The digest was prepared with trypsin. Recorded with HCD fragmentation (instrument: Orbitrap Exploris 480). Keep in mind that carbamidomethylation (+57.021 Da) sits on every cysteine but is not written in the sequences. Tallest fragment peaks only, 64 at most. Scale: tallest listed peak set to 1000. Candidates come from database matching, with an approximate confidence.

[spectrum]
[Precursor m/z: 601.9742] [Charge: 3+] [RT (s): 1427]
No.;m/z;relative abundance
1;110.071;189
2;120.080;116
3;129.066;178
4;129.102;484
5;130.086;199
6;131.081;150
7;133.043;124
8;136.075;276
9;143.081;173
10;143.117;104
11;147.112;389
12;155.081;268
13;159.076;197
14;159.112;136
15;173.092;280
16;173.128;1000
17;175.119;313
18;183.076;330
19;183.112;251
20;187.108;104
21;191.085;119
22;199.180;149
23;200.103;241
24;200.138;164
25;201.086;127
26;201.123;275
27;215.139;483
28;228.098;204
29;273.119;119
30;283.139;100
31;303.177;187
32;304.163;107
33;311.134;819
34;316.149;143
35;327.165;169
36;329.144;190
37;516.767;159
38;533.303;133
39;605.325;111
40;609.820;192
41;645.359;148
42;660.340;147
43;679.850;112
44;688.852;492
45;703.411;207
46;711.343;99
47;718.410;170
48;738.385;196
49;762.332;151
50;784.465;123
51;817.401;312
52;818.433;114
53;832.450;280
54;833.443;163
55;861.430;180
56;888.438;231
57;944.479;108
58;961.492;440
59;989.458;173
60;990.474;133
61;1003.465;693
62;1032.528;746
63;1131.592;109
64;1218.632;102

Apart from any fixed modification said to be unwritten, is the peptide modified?
No modification to report.

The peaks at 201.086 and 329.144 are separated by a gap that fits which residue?
gap=128.058; residue=glutamine (Q); residue mass=128.059

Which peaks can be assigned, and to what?
129.102 -> y1-H2O; 130.086 -> y1-NH3; 147.112 -> y1; 173.092 -> a2; 183.076 -> b2-H2O; 201.086 -> b2; 311.134 -> b3-H2O; 329.144 -> b3; 516.767 -> y9^2; 533.303 -> y4; 609.820 -> y11^2; 660.340 -> y12^2; 679.850 -> y13-H2O^2; 688.852 -> y13^2; 703.411 -> y6; 738.385 -> y14^2; 832.450 -> y7; 961.492 -> y8; 1032.528 -> y9; 1131.592 -> y10; 1218.632 -> y11

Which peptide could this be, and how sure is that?
EAQVGTSVAEEAVRTEK
Estimated confidence: very strong

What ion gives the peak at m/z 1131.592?
m/z 1131.592 corresponds to y10, i.e. the last 10 residues (VAEEAVRTEK), charge 1+.